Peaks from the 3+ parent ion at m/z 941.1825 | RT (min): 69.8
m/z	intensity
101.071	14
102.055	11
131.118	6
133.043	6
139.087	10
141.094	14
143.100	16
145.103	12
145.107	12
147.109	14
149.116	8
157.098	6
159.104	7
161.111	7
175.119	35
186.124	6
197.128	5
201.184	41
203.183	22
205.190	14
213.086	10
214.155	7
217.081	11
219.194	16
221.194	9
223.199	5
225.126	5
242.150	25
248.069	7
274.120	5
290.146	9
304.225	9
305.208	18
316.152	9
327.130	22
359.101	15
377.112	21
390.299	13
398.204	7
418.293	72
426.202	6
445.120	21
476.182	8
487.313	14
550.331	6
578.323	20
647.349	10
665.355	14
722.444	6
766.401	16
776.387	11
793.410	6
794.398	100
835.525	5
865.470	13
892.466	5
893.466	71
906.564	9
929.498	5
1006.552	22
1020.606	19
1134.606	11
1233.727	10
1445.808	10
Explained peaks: 175.119: y_1 +R, 290.146: y_2 +D, 722.444: y_3 +K[iTRAQ8plex], 835.525: y_4 +L, 906.564: y_5 +A, 1020.606: y_6 +N, 1233.727: y_8 +NV, 1445.808: y_10 +PD, 418.293: b_1 +[iTRAQ8plex]-I, 578.323: b_2 +C[Carbamidomethyl], 665.355: b_3 +S, 794.398: b_4 +E, 893.466: b_5 +V, 1006.552: b_6 +L, 1134.606: b_7 +Q, 647.349: b_3-18, 776.387: b_4-18, 390.299: a_1, 550.331: a_2, 766.401: a_4, 865.470: a_5, 213.086: int(PD), 214.155: int(LQ-28), 217.081: int(SE), 242.150: int(LQ), 248.069: int(C[Carbamidomethyl]S), 316.152: int(SEV), 327.130: int(PDN), 359.101: int(C[Carbamidomethyl]SE-18), 377.112: int(C[Carbamidomethyl]SE), 426.202: int(PDNV), 476.182: int(C[Carbamidomethyl]SEV), 101.071: imm Q, 102.055: imm E, 133.043: imm C(cam), 305.208: cleaved tag
Rank 1: [iTRAQ8plex]-IC[Carbamidomethyl]SEVLQLEPDNVNALK[iTRAQ8plex]DR, 99%
PTMs: an iTRAQ 8-plex tag on the N-terminus, carbamidomethylation on C2 and an iTRAQ 8-plex tag on K17 | Formula: C107[13C]14H205N33[15N]2O39S | Theoretical neutral mass: 2820.5265 Da | Matched intensity: 69% | Observed mass: 2820.526 Da | Residues the ladder does not order: L8-E9, P10-D11, N12-V13

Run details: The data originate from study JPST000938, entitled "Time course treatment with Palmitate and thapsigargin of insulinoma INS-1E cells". Sample origin: Rattus rattus. The sample: material: INS-1E insulinoma cells; strain: INS-1E. Protein cleavage by trypsin. The measurements used LTQ Orbitrap Velos as the mass spectrometer and HCD for fragmentation.